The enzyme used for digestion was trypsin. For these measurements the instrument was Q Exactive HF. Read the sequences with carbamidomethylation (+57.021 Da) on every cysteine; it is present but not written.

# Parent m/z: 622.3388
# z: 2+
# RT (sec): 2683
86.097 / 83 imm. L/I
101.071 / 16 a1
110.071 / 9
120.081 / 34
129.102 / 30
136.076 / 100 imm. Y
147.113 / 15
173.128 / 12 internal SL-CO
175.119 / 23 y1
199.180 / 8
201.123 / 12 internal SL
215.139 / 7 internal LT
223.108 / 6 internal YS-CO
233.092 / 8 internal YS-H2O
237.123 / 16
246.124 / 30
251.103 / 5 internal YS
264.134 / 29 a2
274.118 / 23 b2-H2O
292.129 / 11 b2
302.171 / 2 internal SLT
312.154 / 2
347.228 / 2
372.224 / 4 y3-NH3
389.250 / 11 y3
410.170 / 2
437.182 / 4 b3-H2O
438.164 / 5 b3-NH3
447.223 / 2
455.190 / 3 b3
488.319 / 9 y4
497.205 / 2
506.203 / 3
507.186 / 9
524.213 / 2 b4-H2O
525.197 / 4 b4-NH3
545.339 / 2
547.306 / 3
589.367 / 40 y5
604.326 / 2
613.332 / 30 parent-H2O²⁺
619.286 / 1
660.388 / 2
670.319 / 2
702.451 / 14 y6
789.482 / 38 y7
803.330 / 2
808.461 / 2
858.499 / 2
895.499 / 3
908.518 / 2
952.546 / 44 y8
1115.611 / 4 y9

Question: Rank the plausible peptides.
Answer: {"QYYSLTVLTR": "99%"}

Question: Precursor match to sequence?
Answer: The deviation from the calculated m/z of 622.3377 is +1.8 ppm.

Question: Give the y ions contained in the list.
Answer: y1, y3, y4, y5, y6, y7, y8 and y9.

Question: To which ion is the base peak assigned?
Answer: What appears at m/z 136.076 is imm. Y, namely the immonium ion of tyrosine.

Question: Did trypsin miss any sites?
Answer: No site was missed.